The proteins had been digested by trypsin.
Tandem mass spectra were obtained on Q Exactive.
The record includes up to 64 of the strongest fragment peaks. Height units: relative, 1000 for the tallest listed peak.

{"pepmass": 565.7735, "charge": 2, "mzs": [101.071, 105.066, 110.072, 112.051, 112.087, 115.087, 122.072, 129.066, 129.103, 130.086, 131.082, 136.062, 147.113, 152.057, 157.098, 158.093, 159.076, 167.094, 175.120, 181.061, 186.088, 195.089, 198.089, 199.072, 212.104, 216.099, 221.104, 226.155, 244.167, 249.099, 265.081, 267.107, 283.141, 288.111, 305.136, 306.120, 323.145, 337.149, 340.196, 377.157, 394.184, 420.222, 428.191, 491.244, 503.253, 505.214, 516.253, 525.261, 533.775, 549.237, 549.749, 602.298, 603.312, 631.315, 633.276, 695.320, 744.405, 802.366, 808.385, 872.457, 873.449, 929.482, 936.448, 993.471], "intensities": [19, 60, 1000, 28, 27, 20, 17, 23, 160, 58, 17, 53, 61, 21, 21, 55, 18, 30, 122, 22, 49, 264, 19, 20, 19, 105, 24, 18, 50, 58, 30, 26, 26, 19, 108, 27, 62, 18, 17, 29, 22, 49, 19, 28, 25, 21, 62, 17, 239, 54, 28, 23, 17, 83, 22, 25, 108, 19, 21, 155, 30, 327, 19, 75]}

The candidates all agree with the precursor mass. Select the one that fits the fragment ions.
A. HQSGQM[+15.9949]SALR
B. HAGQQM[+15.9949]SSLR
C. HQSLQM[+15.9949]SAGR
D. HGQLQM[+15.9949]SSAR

Answer: D
Ion types: b and y; matched: 2 for A, 3 for B, 2 for C and 8 for D.

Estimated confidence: 99%
Fragment ions: imm Q at 101.07; imm H at 110.07; imm R-NH3 at 112.09; int SA-CO at 131.08; y1-NH3 at 158.09; int SA at 159.08; a2 at 167.09; y1 at 175.12; int GQ at 186.09; b2 at 195.09; b3-H2O at 305.14; b3-NH3 at 306.12; b3 at 323.15; y4 at 420.22; parent-CH4SO++ at 533.78; y5-H2O at 549.24; y6-CH4SO at 631.32; y6 at 695.32; y7-CH4SO at 744.41; y7 at 808.39; y8-CH4SO at 872.46; y9-CH4SO at 929.48; y8 at 936.45; y9 at 993.47